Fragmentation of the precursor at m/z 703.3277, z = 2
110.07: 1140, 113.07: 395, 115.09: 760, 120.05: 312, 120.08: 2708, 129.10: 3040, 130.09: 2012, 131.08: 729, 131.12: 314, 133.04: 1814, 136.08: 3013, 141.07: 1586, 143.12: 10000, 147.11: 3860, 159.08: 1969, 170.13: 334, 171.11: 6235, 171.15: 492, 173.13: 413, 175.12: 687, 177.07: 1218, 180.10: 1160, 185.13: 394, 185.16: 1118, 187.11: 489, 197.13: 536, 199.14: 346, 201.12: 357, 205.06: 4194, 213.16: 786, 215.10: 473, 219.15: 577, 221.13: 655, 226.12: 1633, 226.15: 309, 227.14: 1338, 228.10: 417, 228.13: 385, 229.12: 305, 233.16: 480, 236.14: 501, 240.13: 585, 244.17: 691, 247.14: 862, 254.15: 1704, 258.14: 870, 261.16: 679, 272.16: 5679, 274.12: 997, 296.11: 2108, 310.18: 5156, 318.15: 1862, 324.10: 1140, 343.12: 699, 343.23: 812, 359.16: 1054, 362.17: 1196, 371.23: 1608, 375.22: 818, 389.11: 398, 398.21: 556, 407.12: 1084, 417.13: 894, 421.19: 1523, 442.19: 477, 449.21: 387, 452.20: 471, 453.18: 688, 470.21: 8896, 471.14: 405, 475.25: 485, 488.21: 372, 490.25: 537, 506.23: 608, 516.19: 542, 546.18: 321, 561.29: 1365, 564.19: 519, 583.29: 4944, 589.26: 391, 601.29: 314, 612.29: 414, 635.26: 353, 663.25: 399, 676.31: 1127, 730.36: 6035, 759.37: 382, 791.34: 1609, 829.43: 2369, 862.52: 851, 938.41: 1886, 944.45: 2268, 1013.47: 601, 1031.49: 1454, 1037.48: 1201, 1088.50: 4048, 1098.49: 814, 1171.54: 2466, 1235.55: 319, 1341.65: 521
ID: GLM[Oxidation]GSDVFLC[Carbamidomethyl]YK, very high, 99%
Molecular formula: C62H96N14O19S2
Precursor mass error: -0.6 ppm
Intensity explained: 67%
Protein: DENN domain-containing protein Crag isoform X1 (LOC118274167, A0A9R0DBY9)
Organism: Spodoptera frugiperda
Neutral mass: 1404.641 Da
Order taken from the database: G1-L2
Fragment assignments:
y(1)+	147.11
y(2)+	310.18
y(3)+	470.21
y(4)+	583.29
y(5)+	730.36
y(6)+	829.43
y(7)+	944.45
y(8)+	1031.49
y(9)+	1088.50
y(10)+	1235.55
b(2)+	171.11
b(3)+	318.15
y(1)-H2O+	129.10
y(1)-NH3+	130.09
y(3)-H2O+	452.20
y(3)-NH3+	453.18
y(8)-H2O+	1013.47
y(10)-CH4SO+	1171.54
b(3)-CH4SO+	254.15
b(5)-CH4SO+	398.21
b(7)-CH4SO+	612.29
b(8)-CH4SO+	759.37
a(2)+	143.12
int(M[Oxidation]G-CO)	177.07
int(DV-CO)	187.11
int(M[Oxidation]G)	205.06
int(DV)	215.10
int(VF-CO)	219.15
int(FL-CO)	233.16
int(VF)	247.14
int(FL)	261.16
int(LC[Carbamidomethyl])	274.12
int(C[Carbamidomethyl]Y-CO)	296.11
int(C[Carbamidomethyl]Y)	324.10
int(GSDV)	359.16
int(DVF)	362.17
int(M[Oxidation]GSD)	407.12
int(FLC[Carbamidomethyl])	421.19
int(DVFL)	475.25
imm(F)	120.08
imm(C(cam))	133.04
imm(Y)	136.08

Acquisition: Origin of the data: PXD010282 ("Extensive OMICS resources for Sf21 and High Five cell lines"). The study covers Spodoptera frugiperda and Trichoplusia ni. Sample conditions: strain: Sf21; material: cells; extract: tryptic peptides, high pH reversed-phase prefractionated; method: MaxQuant Andromeda peak list, HCD FTMS. Peptides were produced with trypsin as the protease. Fragment peaks have been charge-reduced to 1+ wherever their charge could be determined.